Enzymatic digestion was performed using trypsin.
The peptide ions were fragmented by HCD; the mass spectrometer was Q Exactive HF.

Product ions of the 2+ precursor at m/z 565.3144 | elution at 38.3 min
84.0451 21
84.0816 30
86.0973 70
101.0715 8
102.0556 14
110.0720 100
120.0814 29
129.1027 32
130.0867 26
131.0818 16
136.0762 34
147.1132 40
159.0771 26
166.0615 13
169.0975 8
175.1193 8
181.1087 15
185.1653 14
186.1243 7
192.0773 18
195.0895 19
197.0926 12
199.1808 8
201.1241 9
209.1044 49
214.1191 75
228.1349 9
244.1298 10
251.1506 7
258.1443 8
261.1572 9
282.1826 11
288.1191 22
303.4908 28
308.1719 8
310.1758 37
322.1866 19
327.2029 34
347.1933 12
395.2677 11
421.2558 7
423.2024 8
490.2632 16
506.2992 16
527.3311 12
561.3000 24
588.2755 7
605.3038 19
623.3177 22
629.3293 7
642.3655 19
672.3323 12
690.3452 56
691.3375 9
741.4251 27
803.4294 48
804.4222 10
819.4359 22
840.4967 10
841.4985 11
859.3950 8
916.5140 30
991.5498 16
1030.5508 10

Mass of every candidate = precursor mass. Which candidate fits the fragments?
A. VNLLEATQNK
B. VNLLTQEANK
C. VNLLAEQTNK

Selected: A, VNLLEATQNK.

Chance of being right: 0.99
Assignments: {"147.1132": "y(1)", "261.1572": "y(2)", "490.2632": "y(4)", "561.3000": "y(5)", "690.3452": "y(6)", "803.4294": "y(7)", "916.5140": "y(8)", "1030.5508": "y(9)", "214.1191": "b(2)", "327.2029": "b(3)", "741.4251": "b(7)", "129.1027": "y(1)-H2O", "130.0867": "y(1)-NH3", "244.1298": "y(2)-NH3", "672.3323": "y(6)-H2O", "197.0926": "b(2)-NH3", "310.1758": "b(3)-NH3", "186.1243": "a(2)", "228.1349": "NL internal", "84.0451": "imm E-H2O", "84.0816": "imm K-NH3", "86.0973": "imm L/I", "101.0715": "imm Q", "102.0556": "imm E"}